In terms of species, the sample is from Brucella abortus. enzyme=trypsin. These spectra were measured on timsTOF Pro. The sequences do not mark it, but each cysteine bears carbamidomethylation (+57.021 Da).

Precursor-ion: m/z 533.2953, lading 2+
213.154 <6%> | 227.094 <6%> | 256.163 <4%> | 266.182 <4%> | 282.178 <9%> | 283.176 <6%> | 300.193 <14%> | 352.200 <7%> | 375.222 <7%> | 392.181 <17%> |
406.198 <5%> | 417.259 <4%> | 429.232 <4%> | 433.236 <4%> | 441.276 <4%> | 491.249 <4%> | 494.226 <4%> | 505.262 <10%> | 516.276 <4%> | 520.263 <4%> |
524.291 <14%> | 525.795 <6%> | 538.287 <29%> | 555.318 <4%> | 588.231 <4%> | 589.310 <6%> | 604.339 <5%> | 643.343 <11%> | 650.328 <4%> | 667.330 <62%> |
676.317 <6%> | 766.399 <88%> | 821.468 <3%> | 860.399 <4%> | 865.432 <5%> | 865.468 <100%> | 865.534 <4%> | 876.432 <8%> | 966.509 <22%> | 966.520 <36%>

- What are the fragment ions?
    375.22 y3 +LDK
  538.29 y4 +Y
  667.33 y5 +E
  766.40 y6 +V
  865.47 y7 +V
  433.24 y7^2
  966.51 y8 +T
  300.19 b3 +VTV
  282.18 b3-H2O
  524.29 p-H2O^2
  392.18 internal VEY
  406.20 internal EYL
  429.23 internal TVVE
  491.25 internal VVEY

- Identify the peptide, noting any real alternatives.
  VTVVEYLDK (confidence 0.99)